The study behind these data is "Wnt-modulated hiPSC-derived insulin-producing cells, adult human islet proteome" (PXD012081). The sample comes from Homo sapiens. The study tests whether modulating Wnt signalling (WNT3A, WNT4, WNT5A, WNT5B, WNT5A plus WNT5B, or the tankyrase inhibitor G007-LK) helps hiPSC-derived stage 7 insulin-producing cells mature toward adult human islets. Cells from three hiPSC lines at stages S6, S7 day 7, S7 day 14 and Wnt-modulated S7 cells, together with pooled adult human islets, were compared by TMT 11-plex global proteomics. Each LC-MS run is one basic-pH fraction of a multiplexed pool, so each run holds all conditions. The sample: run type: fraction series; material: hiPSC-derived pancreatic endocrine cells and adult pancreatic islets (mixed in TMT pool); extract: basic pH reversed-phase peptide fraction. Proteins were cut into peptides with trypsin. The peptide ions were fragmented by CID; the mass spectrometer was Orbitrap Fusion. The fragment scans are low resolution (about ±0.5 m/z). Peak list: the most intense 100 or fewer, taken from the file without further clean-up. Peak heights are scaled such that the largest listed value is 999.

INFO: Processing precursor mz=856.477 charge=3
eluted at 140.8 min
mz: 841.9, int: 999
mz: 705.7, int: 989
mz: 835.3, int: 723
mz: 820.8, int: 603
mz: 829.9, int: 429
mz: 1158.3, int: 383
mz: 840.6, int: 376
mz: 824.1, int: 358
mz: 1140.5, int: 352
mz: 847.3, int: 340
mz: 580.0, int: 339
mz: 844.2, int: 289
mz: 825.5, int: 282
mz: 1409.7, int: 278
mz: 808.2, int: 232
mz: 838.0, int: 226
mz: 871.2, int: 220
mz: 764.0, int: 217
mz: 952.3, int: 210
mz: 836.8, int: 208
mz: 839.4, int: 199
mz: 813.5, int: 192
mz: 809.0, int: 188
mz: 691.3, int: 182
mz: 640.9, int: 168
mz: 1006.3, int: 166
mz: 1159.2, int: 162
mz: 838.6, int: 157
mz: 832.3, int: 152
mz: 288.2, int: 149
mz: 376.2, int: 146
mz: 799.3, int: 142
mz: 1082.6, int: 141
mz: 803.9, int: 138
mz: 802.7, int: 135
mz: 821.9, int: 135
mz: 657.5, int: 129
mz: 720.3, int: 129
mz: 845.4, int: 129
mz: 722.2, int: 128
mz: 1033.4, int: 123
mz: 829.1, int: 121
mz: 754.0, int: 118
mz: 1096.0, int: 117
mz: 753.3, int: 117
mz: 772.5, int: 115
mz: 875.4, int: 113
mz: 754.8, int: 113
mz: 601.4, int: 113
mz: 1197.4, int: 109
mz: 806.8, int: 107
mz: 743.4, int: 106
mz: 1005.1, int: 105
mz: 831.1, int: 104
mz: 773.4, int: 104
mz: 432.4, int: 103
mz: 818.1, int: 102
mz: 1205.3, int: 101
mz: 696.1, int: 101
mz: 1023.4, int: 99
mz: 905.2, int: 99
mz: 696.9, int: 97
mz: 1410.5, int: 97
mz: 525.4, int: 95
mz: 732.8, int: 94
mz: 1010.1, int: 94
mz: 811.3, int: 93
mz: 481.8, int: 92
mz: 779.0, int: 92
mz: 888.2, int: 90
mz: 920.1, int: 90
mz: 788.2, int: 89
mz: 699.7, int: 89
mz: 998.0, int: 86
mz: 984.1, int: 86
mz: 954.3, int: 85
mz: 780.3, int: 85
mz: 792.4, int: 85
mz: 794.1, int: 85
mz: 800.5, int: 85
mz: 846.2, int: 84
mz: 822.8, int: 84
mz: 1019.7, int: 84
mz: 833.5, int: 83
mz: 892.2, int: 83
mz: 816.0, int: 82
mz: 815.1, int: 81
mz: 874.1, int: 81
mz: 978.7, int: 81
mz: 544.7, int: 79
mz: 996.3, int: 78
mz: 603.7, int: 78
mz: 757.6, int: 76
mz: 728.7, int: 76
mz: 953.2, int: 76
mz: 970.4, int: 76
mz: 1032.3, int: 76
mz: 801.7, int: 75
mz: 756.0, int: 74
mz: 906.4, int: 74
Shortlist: {"[TMT6plex]-K[TMT6plex]YIVSSGSEPPELGYVDIR": "very high"}
Calculated monoisotopic mass: 2566.4048 Da
Explained intensity: 27%
Bond coverage: 10 of 18
Taxon: Homo sapiens
Fragment annotation: b9(2+) (705.7) | y7 (835.3) | y10 (1158.3) | b17(2+) (1140.5) | y10(2+) (580.0) | b9 (1409.7) | b8(2+) (640.9) | y10 13C (1159.2) | y2 (288.2) | b3-H2O (845.4) | y6 (722.2) | b15(2+) (1033.4) | b10(2+) (754.0) | b3(2+) (432.4) | b9 13C (1410.5) | b5(2+) (525.4) | b4(2+) (481.8)